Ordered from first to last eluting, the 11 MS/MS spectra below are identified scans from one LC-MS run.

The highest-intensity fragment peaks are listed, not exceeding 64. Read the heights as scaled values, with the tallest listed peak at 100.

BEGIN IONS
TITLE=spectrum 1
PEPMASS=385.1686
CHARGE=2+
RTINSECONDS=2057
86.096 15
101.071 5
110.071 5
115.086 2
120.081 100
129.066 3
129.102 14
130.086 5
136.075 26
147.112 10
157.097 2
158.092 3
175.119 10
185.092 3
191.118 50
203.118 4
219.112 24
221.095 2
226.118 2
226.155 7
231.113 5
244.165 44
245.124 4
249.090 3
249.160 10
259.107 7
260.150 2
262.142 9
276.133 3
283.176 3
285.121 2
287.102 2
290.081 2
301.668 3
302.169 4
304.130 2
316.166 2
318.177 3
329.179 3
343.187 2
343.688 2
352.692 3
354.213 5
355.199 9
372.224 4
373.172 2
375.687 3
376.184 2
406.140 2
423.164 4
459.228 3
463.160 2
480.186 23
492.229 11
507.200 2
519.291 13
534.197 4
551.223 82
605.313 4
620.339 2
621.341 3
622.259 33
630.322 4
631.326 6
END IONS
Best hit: FAAGC[+58.0055]SR (prob. 0.90)
Measured neutral mass: 768.323 Da
Peak labels: 101.071 int. AG-CO, 120.081 imm. F, 129.066 int. AG, 158.092 y1-NH3, 175.119 y1, 191.118 a2, 219.112 b2, 245.124 y2-NH3, 290.081 int. AGC[+58.0055], 406.140 y3-NH3, 423.164 y3, 463.160 y4-NH3, 480.186 y4, 534.197 y5-NH3, 551.223 y5, 622.259 y6

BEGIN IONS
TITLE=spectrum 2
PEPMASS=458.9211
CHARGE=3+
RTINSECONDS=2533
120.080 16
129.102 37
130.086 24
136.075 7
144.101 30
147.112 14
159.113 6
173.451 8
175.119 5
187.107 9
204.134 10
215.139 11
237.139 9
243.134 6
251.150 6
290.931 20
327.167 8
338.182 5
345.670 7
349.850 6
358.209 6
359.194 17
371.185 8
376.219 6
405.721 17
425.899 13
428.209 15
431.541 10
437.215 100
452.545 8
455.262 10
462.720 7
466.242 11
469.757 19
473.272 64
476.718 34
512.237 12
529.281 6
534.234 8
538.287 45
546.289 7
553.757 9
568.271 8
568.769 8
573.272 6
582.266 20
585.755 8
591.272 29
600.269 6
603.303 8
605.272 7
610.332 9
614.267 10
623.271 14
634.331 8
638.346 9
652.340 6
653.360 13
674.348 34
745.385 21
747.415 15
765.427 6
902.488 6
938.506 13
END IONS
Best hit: VSIHGASIHPGTAK (prob. 0.99)
Monoisotopic mass: 1373.7415 Da
Bonds covered: 9 of 13
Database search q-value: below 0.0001
Measured neutral mass: 1373.741 Da
Peak labels: 129.102 y1-H2O, 130.086 y1-NH3, 147.112 y1, 159.113 a2, 187.107 b2, 237.139 y5²⁺, 327.167 int. PGTA, 338.182 int. SIH, 358.209 y4-H2O, 359.194 y4-NH3, 376.219 y4, 425.899 y13³⁺, 455.262 y5-H2O, 469.757 y10²⁺, 473.272 y5, 529.281 y11-H2O²⁺, 538.287 y11²⁺, 610.332 y6, 634.331 b7-H2O, 638.346 y13²⁺, 652.340 b7, 747.415 b8-H2O, 765.427 b8, 902.488 b9, 938.506 y10

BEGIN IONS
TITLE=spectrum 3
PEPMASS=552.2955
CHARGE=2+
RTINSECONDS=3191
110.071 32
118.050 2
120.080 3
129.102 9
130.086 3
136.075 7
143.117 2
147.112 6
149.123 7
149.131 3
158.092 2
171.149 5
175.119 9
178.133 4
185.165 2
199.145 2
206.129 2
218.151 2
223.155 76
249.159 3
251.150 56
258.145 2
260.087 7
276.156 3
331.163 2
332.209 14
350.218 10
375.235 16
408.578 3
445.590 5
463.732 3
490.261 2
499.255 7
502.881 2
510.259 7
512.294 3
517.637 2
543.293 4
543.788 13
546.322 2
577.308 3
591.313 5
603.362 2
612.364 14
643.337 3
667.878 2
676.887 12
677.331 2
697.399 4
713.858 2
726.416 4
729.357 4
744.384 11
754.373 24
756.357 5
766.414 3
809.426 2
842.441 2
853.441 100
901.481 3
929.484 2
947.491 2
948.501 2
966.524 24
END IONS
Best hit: HIVYTDISR (prob. 0.99)
Monoisotopic mass: 1102.5771 Da
Bonds covered: 8 of 8
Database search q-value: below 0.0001
Measured neutral mass: 1102.576 Da
Peak labels: 110.071 imm. H, 136.075 imm. Y, 158.092 y1-NH3, 175.119 y1, 223.155 a2, 251.150 b2, 332.209 b3-H2O, 350.218 b3, 375.235 y3, 490.261 y4, 543.293 p-H2O²⁺, 543.788 p-NH3²⁺, 591.313 y5, 729.357 b6, 754.373 y6, 842.441 b7, 853.441 y7, 966.524 y8

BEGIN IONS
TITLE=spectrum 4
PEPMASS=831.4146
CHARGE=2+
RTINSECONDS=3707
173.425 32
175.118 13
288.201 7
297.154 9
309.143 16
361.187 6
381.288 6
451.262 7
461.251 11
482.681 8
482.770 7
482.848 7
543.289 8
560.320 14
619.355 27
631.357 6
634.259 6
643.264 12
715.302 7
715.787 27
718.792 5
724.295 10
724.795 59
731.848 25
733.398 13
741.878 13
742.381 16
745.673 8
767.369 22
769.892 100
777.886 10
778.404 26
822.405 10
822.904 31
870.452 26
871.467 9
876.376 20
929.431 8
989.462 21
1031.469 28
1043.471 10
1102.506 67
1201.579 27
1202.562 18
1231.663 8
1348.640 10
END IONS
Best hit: KANFVAC[+58.0055]HNPAYIR (prob. 0.90)
Measured neutral mass: 1660.815 Da
Peak labels: 175.118 y1, 288.201 y2, 297.154 b3-NH3, 361.187 int. NFV, 451.262 y3, 461.251 b4, 543.289 b5-NH3, 560.320 b5, 619.355 y5, 631.357 b6, 731.848 y12²⁺, 733.398 y6, 767.369 y13²⁺, 822.405 p-H2O²⁺, 822.904 p-NH3²⁺, 870.452 y7, 929.431 b8, 1031.469 y8, 1043.471 b9, 1102.506 y9, 1201.579 y10, 1348.640 y11

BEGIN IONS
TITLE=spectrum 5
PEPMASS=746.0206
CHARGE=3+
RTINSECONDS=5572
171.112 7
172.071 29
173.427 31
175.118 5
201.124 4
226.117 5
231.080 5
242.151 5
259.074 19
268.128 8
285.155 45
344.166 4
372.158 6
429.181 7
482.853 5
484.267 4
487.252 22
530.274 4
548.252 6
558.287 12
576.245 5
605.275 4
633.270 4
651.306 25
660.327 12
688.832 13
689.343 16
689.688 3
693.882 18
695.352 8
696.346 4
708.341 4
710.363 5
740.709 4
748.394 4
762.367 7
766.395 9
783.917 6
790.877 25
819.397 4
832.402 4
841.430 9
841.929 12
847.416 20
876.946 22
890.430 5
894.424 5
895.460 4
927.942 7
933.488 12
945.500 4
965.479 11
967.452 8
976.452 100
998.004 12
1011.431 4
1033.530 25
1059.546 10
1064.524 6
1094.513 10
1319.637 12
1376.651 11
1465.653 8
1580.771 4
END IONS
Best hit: NGIPC[+58.0055]IGFGPGAEAQAHAPNEK (prob. 0.90)
Measured neutral mass: 2235.040 Da
Peak labels: 171.112 int. GI, 172.071 b2, 226.117 int. PGA, 231.080 int. PC[+58.0055]-CO, 259.074 int. PC[+58.0055], 268.128 b3-NH3, 285.155 b3, 372.158 int. IPC[+58.0055], 429.181 int. GIPC[+58.0055], 487.252 y4, 558.287 y5, 576.245 int. PC[+58.0055]IGF, 633.270 int. PC[+58.0055]IGFG, 651.306 y13-H2O²⁺, 660.327 y13²⁺, 688.832 y14²⁺, 695.352 y6, 762.367 y15²⁺, 766.395 y7, 790.877 y16²⁺, 847.416 y17²⁺, 927.942 y18²⁺, 965.479 y9, 967.452 y19-H2O²⁺, 976.452 y19²⁺, 1094.513 y10, 1319.637 y13, 1376.651 y14, 1580.771 y16

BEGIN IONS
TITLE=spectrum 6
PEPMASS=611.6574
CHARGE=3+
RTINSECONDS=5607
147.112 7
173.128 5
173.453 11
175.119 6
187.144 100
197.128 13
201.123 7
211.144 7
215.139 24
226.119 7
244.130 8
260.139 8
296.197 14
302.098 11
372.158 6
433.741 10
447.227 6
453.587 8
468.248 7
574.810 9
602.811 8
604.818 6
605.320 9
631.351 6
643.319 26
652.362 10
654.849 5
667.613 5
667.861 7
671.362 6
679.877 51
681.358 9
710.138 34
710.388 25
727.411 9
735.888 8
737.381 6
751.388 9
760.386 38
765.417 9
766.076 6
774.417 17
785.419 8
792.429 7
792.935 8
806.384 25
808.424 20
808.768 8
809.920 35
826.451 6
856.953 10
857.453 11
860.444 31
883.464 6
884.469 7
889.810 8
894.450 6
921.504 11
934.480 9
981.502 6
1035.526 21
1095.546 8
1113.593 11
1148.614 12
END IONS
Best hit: ITVC[+58.0055]PLLTKYPQGGER (prob. 0.90)
Measured neutral mass: 1831.950 Da
Peak labels: 173.128 int. TV-CO, 175.119 y1, 187.144 a2, 197.128 b2-H2O, 201.123 int. TV, 211.144 int. PL, 215.139 b2, 226.119 int. PQ, 296.197 b3-H2O, 372.158 int. C[+58.0055]PL, 574.810 y10²⁺, 631.351 y11²⁺, 643.319 y6, 671.362 y12-NH3²⁺, 679.877 y12²⁺, 751.388 y13-H2O²⁺, 760.386 y13²⁺, 806.384 y7, 809.920 y14²⁺, 860.444 y15²⁺, 934.480 y8, 1035.526 y9, 1148.614 y10

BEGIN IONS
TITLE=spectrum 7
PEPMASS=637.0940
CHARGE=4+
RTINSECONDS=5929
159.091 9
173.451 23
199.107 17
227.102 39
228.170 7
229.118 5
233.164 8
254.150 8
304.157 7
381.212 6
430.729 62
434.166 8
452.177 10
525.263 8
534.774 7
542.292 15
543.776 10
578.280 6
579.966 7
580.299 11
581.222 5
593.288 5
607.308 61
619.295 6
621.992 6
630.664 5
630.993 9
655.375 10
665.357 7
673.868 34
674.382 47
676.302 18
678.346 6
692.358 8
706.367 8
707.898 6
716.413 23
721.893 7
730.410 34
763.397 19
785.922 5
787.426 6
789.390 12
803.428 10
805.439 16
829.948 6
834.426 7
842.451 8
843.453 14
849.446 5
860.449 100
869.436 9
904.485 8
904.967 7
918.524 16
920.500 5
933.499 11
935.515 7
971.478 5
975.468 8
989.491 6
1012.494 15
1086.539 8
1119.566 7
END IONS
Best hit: VKTYEAIIKGENIPEPGVPESFK (prob. 0.99)
Monoisotopic mass: 2544.3476 Da
Bonds covered: 12 of 22
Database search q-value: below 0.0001
Measured neutral mass: 2544.347 Da
Peak labels: 199.107 int. PE-CO, 227.102 int. PE, 228.170 b2, 254.150 int. PGV, 304.157 y5²⁺, 381.212 y3, 430.729 y8²⁺, 534.774 y10-H2O²⁺, 543.776 y10²⁺, 580.299 y21⁴⁺, 607.308 y5, 665.357 b12-NH3²⁺, 673.868 b12²⁺, 692.358 b6, 706.367 y6, 721.893 b13-NH3²⁺, 730.410 b13²⁺, 763.397 y7, 787.426 b7-H2O, 805.439 b7, 843.453 b15²⁺, 860.449 y8, 918.524 b8, 920.500 b17²⁺, 971.478 y9-H2O, 989.491 y9, 1086.539 y10

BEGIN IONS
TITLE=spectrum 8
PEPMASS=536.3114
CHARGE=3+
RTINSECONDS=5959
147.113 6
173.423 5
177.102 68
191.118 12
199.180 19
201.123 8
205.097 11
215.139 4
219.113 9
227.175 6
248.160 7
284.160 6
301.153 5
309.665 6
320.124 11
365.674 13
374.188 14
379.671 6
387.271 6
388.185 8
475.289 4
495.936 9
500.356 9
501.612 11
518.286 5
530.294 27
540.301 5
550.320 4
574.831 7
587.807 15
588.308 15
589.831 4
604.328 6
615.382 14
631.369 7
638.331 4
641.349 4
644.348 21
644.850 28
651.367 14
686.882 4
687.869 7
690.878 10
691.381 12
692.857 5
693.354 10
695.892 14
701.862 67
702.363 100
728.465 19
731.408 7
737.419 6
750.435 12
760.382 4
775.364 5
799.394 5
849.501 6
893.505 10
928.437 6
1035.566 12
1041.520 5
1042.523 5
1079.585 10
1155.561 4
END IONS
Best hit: IITTVWGVGYKIEK (prob. 0.90)
Monoisotopic mass: 1605.9130 Da
Bonds covered: 6 of 13
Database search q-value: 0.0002
Measured neutral mass: 1605.912 Da
Peak labels: 147.113 y1, 199.180 a2, 227.175 b2, 540.301 y9²⁺, 589.831 y10²⁺, 690.878 y12²⁺, 691.381 y12²⁺ iso1, 737.419 y6, 893.505 y8, 1079.585 y9
Apparently also in the isolation window: FAELLGEVVTSSTKK/3 at m/z 536.97, with 219.113 b2, 550.320 y5, 651.367 y6, 750.435 y7, 760.382 b7, 849.501 y8, 1035.566 y10

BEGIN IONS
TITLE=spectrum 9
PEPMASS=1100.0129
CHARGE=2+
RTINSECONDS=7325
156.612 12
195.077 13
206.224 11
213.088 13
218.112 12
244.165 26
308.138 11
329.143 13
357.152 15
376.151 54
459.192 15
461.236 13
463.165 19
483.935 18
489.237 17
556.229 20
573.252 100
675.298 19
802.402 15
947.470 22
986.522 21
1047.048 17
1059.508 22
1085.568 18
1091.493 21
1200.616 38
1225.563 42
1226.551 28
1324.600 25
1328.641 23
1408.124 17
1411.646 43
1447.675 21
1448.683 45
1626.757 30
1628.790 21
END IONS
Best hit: IGEPYDLSVYDRFAPEEQA (prob. 0.90)
Monoisotopic mass: 2198.0168 Da
Bonds covered: 7 of 18
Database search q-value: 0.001
Measured neutral mass: 2198.011 Da
Peak labels: 218.112 y2, 329.143 y3-H2O, 376.151 int. PYD, 489.237 int. PYDL, 556.229 y5-NH3, 573.252 y5, 675.298 b6, 947.470 y8, 1091.493 p-NH3²⁺, 1225.563 y10, 1324.600 y11, 1411.646 y12, 1626.757 b14

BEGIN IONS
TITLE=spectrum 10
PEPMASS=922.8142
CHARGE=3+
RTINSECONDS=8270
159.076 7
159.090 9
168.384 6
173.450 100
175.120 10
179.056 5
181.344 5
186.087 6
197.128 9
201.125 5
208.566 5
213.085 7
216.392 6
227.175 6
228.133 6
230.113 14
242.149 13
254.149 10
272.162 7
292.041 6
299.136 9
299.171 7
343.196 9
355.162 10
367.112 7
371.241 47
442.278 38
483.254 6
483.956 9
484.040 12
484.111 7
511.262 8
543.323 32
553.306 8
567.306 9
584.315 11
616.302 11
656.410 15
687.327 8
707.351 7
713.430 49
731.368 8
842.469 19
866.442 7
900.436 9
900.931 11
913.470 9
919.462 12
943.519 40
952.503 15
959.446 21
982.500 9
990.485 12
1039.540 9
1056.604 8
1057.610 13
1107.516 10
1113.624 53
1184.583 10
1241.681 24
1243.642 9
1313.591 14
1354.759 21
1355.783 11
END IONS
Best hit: SAALSADAGNTPDAAVLQGLTEGLTAPVR (prob. 0.99)
Monoisotopic mass: 2765.4196 Da
Bonds covered: 19 of 28
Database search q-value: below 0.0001
Measured neutral mass: 2765.421 Da
Peak labels: 159.076 b2, 175.120 y1, 186.087 int. QG, 197.128 int. PV, 201.125 int. LS, 213.085 int. PD, 230.113 b3, 242.149 int. LQ, 272.162 y5²⁺, 299.171 int. LQG, 343.196 b4, 355.162 int. PDAA, 371.241 y3, 442.278 y4, 483.254 b6-H2O, 543.323 y5, 616.302 b7, 656.410 y6, 687.327 b8, 713.430 y7, 842.469 y8, 943.519 y9, 959.446 b11, 1056.604 y10, 1113.624 y11, 1241.681 y12, 1313.591 b15, 1354.759 y13

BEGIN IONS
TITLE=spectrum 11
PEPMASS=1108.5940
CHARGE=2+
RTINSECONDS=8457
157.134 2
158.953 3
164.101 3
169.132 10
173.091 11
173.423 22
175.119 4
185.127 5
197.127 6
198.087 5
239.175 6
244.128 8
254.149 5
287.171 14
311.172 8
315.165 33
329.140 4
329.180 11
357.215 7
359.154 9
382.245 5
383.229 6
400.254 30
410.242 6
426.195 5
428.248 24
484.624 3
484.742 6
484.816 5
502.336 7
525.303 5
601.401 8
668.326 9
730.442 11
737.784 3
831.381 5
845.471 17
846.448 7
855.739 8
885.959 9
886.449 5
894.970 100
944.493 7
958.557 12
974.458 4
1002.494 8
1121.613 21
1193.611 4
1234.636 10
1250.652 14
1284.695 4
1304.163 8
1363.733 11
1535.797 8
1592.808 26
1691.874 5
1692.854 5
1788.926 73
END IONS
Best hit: IASGVPVGGDLEYIDEVTLLR (prob. 0.99)
Monoisotopic mass: 2215.1736 Da
Bonds covered: 15 of 20
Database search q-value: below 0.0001
Measured neutral mass: 2215.173 Da
Peak labels: 157.134 a2, 169.132 int. VP-CO, 175.119 y1, 185.127 b2, 197.127 int. VP, 244.128 int. SGV, 254.149 b3-H2O, 311.172 b4-H2O, 315.165 int. ASGV, 329.180 b4, 400.254 a5, 410.242 b5-H2O, 426.195 int. PVGGD, 428.248 b5, 502.336 y4, 525.303 b6, 601.401 y5, 730.442 y6, 845.471 y7, 846.448 y15²⁺, 885.959 y16-H2O²⁺, 886.449 y16-NH3²⁺, 894.970 y16²⁺, 944.493 y17²⁺, 958.557 y8, 1121.613 y9, 1250.652 y10, 1363.733 y11, 1535.797 y13, 1592.808 y14, 1691.874 y15, 1788.926 y16

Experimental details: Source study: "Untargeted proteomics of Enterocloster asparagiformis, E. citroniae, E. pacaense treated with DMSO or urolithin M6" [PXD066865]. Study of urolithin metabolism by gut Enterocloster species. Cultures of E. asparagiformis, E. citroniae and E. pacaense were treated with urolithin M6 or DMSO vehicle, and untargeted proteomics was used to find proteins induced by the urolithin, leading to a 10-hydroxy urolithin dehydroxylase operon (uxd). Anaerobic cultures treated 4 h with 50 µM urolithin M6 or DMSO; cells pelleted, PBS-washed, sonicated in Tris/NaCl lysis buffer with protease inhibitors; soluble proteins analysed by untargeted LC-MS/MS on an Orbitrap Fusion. Recorded for this sample: material: cell lysate; treatment: vehicle (DMSO); time: 4 h. Protein cleavage by trypsin. Acquired on Orbitrap Fusion.